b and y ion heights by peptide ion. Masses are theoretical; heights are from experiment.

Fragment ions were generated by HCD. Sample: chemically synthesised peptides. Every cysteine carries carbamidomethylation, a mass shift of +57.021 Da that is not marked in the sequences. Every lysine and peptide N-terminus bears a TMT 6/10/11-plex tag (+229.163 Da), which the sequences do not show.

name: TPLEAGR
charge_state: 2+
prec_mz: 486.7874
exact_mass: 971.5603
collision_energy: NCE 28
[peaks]
303.178 | 999 [y3]
331.218 | 899 [b1]
642.357 | 629 [y6]
670.397 | 549 [b4]
175.119 | 300 [y1]
798.456 | 150 [b6]
541.355 | 130 [b3]
741.434 | 130 [b5]
232.140 | 30 [y2]
321.682 | 20 [y6++]
432.220 | 20 [y4]
545.304 | 20 [y5]
END

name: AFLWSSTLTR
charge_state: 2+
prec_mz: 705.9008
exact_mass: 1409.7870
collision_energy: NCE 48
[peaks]
301.207 | 999 [b1]
448.276 | 949 [b2]
561.360 | 779 [b3]
175.119 | 759 [y1]
747.439 | 150 [b4]
276.167 | 120 [y2]
834.471 | 100 [b5]
389.251 | 80 [y3]
664.362 | 80 [y6]
850.442 | 70 [y7]
490.298 | 60 [y4]
577.330 | 60 [y5]
921.503 | 50 [b6]
963.526 | 40 [y8]
1110.594 | 30 [y9]
1022.551 | 10 [b7]
END

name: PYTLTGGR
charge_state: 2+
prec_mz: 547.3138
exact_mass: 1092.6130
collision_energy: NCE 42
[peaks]
591.334 | 999 [b3]
175.119 | 869 [y1]
490.286 | 470 [b2]
704.418 | 420 [b4]
604.341 | 280 [y6]
503.294 | 250 [y5]
289.162 | 220 [y3]
390.210 | 210 [y4]
767.405 | 210 [y7]
805.466 | 150 [b5]
232.140 | 100 [y2]
862.487 | 90 [b6]
327.223 | 30 [b1]
END